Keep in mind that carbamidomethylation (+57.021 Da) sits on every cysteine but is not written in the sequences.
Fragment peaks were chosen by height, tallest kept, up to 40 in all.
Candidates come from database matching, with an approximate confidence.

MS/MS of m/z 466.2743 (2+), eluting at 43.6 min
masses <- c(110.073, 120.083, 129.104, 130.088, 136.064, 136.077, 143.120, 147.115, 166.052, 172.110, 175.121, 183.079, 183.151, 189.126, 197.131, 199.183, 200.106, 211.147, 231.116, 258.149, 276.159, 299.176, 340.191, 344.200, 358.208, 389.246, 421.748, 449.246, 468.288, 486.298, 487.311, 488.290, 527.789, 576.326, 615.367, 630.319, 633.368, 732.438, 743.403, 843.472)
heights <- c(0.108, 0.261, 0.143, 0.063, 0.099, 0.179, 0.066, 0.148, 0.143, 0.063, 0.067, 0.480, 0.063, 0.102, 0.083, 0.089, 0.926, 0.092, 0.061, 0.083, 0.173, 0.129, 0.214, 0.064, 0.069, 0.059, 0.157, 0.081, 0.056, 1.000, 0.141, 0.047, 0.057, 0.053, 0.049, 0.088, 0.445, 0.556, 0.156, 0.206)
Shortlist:
* AQVFPLEK (prob. 0.99)
Chemical formula: C44H70N10O12
Mass error: +17.8 ppm
Share of listed intensity explained: 77%
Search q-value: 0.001
Source protein: Deoxyguanosinetriphosphate triphosphohydrolase (RAK27_15375, A0AAW9K611)
Protein positions: 49-56
Protein's organism: Carnobacterium maltaromaticum
Order not fixed by the main ion series: A1-Q2
Assignments: {"120.083": "immonium F", "129.104": "y1-H2O", "130.088": "y1-NH3", "147.115": "y1", "172.110": "a2", "183.079": "b2-NH3", "183.151": "int(PL-CO)", "200.106": "b2", "211.147": "int(PL)", "258.149": "y2-H2O", "276.159": "y2", "299.176": "b3", "340.191": "int(PLE)", "344.200": "int(VFP)", "358.208": "y6-NH3^2", "389.246": "y3", "421.748": "y7-H2O^2", "468.288": "y4-H2O", "486.298": "y4", "633.368": "y5", "732.438": "y6", "843.472": "y7-NH3"}

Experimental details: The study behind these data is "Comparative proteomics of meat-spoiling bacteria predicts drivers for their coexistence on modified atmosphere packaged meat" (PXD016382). Experimental condition: material: bacterial cells; medium: meat simulation medium; time: exponential growth phase. The proteins were cleaved with trypsin. Peptides were fragmented with HCD and the spectra were recorded on Q Exactive HF-X.